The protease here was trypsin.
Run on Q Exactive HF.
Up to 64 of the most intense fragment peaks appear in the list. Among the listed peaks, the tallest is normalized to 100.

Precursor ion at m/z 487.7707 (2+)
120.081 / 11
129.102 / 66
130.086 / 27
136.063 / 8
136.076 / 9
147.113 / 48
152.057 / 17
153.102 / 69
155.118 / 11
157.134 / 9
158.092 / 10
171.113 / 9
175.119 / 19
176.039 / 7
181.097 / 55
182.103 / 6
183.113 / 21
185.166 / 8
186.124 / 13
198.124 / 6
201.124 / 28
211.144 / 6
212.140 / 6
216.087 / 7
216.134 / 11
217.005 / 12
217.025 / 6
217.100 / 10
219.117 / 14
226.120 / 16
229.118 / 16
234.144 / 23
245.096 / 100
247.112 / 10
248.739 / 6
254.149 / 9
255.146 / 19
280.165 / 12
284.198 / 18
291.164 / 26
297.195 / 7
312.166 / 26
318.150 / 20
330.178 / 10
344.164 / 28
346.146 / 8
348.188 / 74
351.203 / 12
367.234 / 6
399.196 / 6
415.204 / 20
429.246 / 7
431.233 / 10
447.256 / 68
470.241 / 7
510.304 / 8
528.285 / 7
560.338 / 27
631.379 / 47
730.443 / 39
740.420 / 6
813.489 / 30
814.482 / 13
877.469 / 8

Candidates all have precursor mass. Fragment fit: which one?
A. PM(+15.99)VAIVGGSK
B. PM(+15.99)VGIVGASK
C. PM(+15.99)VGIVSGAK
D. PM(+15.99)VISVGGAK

Candidate A. Matching b and y ions: 13 for A, 7 for B, 6 for C and 7 for D.

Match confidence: 0.99
Fragment ions:
129.10 y1-H2O
130.09 y1-NH3
147.11 y1
171.11 internal VA
181.10 b2-CH4SO
182.10 b2-CH4SO 13C
216.13 y2-H2O
217.10 a2
219.12 internal M(+15.99)V-CO
234.14 y2
245.10 b2
247.11 internal M(+15.99)V
280.17 b3-CH4SO
284.20 internal VAI
291.16 y3
318.15 internal M(+15.99)VA
330.18 y4-H2O
344.16 b3
348.19 y4
351.20 b4-CH4SO
415.20 b4
429.25 y5-H2O
431.23 internal M(+15.99)VAI
447.26 y5
528.29 b5
560.34 y6
631.38 y7
730.44 y8
877.47 y9